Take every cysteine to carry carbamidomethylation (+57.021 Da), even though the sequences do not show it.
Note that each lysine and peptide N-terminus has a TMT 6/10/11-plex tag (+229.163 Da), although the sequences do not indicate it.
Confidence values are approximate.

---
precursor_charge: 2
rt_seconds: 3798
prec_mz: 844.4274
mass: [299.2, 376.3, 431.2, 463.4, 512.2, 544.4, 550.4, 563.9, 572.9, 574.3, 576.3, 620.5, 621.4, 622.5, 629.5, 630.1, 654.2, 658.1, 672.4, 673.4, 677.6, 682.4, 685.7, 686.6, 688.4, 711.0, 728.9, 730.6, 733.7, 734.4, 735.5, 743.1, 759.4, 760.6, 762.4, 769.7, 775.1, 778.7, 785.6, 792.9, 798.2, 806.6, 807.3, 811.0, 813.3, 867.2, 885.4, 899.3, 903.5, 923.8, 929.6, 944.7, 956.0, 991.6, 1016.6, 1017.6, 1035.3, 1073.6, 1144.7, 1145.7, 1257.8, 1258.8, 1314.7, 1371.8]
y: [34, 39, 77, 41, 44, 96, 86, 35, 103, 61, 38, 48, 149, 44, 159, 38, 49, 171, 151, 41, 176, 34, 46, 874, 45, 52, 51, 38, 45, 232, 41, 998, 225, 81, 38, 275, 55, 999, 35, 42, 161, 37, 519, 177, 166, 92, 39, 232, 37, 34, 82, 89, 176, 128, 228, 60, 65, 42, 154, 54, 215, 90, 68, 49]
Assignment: NDDGGASGLGALGGLAGG, probability 90%
Formula: C66[13C]4H115N20[15N]O27; Precursor neutral mass: 1686.840 Da
Peak assignments:
y7 544.4
y9 672.4
y10 785.6
y12 929.6
b3 574.3
b5 688.4
b6 759.4
b8 903.5
b9 1016.6
b10 1073.6
b11 1144.7
b12 1257.8
b13 1314.7
b14 1371.8
y4-H2O 299.2
b8-H2O 885.4
y9 13C 673.4
b6 13C 760.6
b9 13C 1017.6
b11 13C 1145.7
b12 13C 1258.8

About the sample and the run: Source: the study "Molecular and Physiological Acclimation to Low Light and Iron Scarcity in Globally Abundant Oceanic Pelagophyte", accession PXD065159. Organism: Pelagomonas calceolata. Recorded for this sample: strain: CCMP1756; material: cells; medium: Aquil synthetic seawater; mixed conditions: iron replete, deplete and resupply at high and low light, day and night, plus pooled reference; fraction: 4. Proteins were digested with trypsin. Mass spectrometer: LTQ Orbitrap Velos. Fragmentation method: CID. Fragments were measured at unit resolution, so match them within 0.5 m/z.